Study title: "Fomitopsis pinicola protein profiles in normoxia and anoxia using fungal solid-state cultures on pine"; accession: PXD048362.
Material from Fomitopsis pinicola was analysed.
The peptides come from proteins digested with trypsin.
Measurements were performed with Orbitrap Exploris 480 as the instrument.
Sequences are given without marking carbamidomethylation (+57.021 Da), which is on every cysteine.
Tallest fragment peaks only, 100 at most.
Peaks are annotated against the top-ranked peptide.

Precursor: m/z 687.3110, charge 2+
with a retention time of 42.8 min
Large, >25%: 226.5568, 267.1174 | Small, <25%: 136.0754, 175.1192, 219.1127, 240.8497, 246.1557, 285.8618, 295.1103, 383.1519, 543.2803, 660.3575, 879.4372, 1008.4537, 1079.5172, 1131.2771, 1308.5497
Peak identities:
175.12	y1+
246.16	y2+
879.44	y8+
1079.52	y10+
295.11	b2+
267.12	a2+
136.08	imm. Y
Sequence: YMAEGYGLQDAR - 90%
Elemental formula: C59H88N16O20S | Error: -0.5 ppm | Share of listed intensity explained: 37% | Backbone bonds with an ion: 4 of 11 | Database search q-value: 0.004 | Source protein: ubiquitinyl hydrolase 1 (FOMPIDRAFT_1021193, S8G7M1) | Residues: 366-377 | Residues the ladder does not order: Y1-M2, A3-E4, G5-D10